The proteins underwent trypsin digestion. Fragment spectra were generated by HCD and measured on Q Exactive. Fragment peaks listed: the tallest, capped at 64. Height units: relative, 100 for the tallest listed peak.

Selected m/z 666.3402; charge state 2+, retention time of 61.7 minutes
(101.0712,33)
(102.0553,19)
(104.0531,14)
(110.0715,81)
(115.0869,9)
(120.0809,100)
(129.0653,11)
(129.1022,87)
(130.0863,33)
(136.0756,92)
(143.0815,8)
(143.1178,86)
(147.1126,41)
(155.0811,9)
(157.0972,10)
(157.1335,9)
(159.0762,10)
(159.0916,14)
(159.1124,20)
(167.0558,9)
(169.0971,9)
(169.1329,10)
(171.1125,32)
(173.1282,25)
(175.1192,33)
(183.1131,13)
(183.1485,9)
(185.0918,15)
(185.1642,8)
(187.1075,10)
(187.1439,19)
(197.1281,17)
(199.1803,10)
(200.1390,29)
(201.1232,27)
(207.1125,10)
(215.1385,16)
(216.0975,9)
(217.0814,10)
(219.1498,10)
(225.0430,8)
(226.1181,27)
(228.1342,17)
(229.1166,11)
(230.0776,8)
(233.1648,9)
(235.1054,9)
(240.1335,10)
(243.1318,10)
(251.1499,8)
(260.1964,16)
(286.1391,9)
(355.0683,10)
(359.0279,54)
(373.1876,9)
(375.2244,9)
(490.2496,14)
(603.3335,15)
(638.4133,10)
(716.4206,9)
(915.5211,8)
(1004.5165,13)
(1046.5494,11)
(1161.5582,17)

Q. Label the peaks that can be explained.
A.
147.1126,y1 +K
260.1964,y2 +L
375.2244,y3 +D
490.2496,y4 +D
603.3335,y5 +L
716.4206,y6 +L
1161.5582,y10
171.1125,b2 +AV
286.1391,b3 +D
129.1022,y1-H2O
130.0863,y1-NH3
143.1178,a2

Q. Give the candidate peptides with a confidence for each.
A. AVDDNTLLDDLK (confident, 99%)

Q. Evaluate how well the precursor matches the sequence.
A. The error is +3.2 ppm relative to the theoretical m/z of 666.3381.